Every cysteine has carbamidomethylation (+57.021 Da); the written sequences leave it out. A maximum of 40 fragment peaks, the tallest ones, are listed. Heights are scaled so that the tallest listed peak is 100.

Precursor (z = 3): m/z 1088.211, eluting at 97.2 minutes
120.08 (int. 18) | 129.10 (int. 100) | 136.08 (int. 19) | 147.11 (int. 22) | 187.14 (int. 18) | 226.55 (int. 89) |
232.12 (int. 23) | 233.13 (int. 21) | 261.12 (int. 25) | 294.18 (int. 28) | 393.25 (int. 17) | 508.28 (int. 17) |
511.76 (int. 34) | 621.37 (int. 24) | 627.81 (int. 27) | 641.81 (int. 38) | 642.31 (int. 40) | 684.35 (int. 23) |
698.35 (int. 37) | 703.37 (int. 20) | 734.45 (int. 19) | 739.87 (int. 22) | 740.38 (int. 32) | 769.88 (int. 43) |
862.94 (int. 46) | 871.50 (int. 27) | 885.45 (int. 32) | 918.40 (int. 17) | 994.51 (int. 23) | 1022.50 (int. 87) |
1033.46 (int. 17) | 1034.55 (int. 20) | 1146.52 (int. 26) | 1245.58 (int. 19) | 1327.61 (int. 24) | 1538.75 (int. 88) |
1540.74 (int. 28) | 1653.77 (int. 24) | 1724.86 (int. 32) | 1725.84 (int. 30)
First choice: LGVKGDWEHPYITLDPDYEYHILDVFK
Confidence in the match: very high, 99%
Close rivals: n/a
Modifications: none; Elemental formula: C155H220N34O44; Calculated monoisotopic mass: 3261.6023 Da; Bond coverage: 14 of 26; Organism: Fervidobacterium pennivorans; Precursor neutral mass: 3261.611 Da; Residues whose order the peaks leave open: L1-E8, P10-Y11, T13-L14, P16-E19
Fragment assignments: imm. F at 120.08, y1-H2O at 129.10, imm. Y at 136.08, y1 at 147.11, PY-CO internal at 233.13, PY internal at 261.12, y2 at 294.18, y3 at 393.25, y4 at 508.28, b9++ at 511.76, y5 at 621.37, b11++ at 641.81, b11++ isotope at 642.31, b12++ at 698.35, PYITLD internal at 703.37, y6 at 734.45, b13-H2O++ at 739.87, y12++ at 769.88, b15++ at 862.94, y7 at 871.50, b8 at 885.45, a9 at 994.51, b9 at 1022.50, y8 at 1034.55, y12 at 1538.75, y13 at 1653.77, b15 at 1724.86

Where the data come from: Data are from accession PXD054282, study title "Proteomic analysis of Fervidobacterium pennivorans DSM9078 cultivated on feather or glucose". Organism of origin: Fervidobacterium pennivorans DSM 9078. The sample: strain: DSM 9078; genome: CP003260. Proteolytic enzyme: trypsin. These spectra were measured on Orbitrap Exploris 480.